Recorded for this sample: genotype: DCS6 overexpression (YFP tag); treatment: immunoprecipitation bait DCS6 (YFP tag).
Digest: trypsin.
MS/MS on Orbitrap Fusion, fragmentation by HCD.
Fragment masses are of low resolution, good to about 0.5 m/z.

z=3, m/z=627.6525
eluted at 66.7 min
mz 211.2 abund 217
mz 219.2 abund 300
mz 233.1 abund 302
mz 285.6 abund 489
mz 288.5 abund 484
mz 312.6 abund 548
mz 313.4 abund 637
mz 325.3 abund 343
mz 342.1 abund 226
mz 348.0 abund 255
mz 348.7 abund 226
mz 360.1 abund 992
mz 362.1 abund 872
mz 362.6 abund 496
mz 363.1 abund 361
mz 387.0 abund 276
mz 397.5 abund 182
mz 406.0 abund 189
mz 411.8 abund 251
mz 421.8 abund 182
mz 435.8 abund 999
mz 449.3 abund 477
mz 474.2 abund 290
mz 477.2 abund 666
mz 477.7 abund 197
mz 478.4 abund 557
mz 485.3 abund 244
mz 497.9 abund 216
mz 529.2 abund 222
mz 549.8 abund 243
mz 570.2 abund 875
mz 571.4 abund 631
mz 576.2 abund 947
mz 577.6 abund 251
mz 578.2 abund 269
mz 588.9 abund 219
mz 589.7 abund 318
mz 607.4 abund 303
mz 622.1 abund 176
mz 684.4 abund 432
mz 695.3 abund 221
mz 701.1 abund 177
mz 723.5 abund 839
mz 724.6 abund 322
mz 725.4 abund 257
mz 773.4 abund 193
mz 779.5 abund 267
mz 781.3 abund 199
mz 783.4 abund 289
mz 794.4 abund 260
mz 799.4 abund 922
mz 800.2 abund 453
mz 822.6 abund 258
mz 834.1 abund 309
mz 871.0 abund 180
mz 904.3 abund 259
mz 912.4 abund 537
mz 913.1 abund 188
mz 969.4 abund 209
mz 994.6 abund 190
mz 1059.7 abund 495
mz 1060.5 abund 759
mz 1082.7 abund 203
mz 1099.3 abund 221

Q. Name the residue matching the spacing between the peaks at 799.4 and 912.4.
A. Measured gap 113.0 versus residue mass 113.1: a match to leucine or isoleucine (L/I).

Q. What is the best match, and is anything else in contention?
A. VPQGGHFVFIDNPIGFH
How sure: very strong, 99%

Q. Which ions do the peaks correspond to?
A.
* 360.1 = y3
* 570.2 = y5
* 684.4 = y6
* 799.4 = y7
* 912.4 = y8
* 1059.7 = y9
* 325.3 = b3
* 576.2 = b6
* 723.5 = b7
* 822.6 = b8
* 411.8 = b8 2+
* 969.4 = b9
* 485.3 = b9 2+
* 1082.7 = b10
* 342.1 = y3-H2O
* 622.1 = precursor-H2O 3+
* 724.6 = b7 M+1